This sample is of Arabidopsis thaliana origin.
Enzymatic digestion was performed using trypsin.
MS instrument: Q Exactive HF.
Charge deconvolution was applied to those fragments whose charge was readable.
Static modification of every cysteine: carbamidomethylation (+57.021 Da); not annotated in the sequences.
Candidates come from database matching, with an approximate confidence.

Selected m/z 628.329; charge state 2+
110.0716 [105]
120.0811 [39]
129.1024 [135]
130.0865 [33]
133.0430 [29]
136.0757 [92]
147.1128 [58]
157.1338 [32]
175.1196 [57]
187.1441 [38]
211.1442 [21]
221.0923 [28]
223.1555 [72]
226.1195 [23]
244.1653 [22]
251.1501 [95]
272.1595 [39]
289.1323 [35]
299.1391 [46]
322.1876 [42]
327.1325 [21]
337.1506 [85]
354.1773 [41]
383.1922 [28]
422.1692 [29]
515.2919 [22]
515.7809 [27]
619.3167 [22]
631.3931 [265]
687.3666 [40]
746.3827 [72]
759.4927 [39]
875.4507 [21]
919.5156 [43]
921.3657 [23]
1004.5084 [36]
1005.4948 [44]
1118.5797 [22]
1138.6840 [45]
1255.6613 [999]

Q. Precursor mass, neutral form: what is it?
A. 1254.643 Da, obtained as 2 × (m/z − 1.00728).

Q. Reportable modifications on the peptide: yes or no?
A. Yes. Present: cyclisation to pyroglutamate on the N-terminus.

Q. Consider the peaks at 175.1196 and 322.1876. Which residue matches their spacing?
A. Gap of 147.0680 observed, consistent with residue mass 147.0684 for phenylalanine (F).

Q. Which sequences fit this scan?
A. [Gln->pyro-Glu]-QPQCKPLVFR
Probability: 0.90

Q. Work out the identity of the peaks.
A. 120.0811 (imm(F)) | 133.0430 (imm(C(cam))) | 175.1196 (y1) | 322.1876 (y2) | 337.1506 (b3) | 515.7809 (y8-NH3++) | 631.3931 (y5) | 759.4927 (y6) | 919.5156 (y7) | 1255.6613 (precursor)

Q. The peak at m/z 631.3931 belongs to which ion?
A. m/z 631.3931 is y5: the last 5 residues (PLVFR), charge 1+.

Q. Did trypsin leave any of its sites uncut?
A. Count: 0.

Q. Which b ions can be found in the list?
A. b3.

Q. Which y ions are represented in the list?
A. y1, y2, y5, y6 and y7.